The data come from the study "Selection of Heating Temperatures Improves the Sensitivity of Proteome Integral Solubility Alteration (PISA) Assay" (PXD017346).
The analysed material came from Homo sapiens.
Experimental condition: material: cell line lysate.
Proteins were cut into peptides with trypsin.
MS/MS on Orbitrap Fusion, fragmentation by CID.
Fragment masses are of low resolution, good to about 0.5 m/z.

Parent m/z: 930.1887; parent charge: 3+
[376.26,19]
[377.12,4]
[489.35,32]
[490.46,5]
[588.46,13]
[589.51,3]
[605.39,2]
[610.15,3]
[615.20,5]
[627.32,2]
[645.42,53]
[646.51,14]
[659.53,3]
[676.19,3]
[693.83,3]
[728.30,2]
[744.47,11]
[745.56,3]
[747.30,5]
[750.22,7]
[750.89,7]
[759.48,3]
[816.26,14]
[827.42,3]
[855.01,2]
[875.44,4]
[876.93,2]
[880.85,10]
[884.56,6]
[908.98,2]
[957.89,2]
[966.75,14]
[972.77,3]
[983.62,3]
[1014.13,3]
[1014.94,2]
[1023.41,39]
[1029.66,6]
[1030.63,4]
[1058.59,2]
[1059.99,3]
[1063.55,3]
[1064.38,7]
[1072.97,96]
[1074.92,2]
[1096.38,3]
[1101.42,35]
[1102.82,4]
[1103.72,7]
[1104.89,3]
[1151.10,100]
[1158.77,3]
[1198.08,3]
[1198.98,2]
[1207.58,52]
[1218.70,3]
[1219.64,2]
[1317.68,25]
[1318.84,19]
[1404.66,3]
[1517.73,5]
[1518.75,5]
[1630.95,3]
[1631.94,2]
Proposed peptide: [TMT6plex]-NFNAAQDLDVSLLEGDLVGVIK[TMT6plex] [high, 99%]
Modified residues: a TMT 6/10/11-plex tag on the N-terminus and a TMT 6/10/11-plex tag on K22
Formula: C119[13C]8H208N28[15N]2O39
Calculated monoisotopic mass: 2787.5424 Da
Mass error: +0.7 ppm
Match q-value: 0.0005
Taxon: Homo sapiens
Precursor neutral mass: 2787.544 Da
Residues the ladder does not order: N1-N3, D7-D9
Fragment ions: 376.26: y1; 489.35: y2; 588.46: y3; 645.42: y4; 744.47: y5; 972.77: y7; 1029.66: y8; 1158.77: y9; 605.39: b3; 747.30: b5; 875.44: b6; 1218.70: b9; 1317.68: b10; 1404.66: b11; 1517.73: b12; 759.48: b12 2+; 1630.95: b13; 816.26: b13 2+; 880.85: b14 2+; 908.98: b15 2+; 966.75: b16 2+; 1023.41: b17 2+; 1072.97: b18 2+; 1101.42: b19 2+; 1207.58: b21 2+; 693.83: b11-H2O 2+; 1014.13: b17-H2O 2+; 1063.55: b18-H2O 2+; 1198.08: b21-H2O 2+; 377.12: y1 iso1; 490.46: y2 iso1; 589.51: y3 iso1; 646.51: y4 iso1; 745.56: y5 iso1; 1030.63: y8 iso1; 1219.64: b9 iso1; 1318.84: b10 iso1; 1518.75: b12 iso1; 1631.94: b13 iso1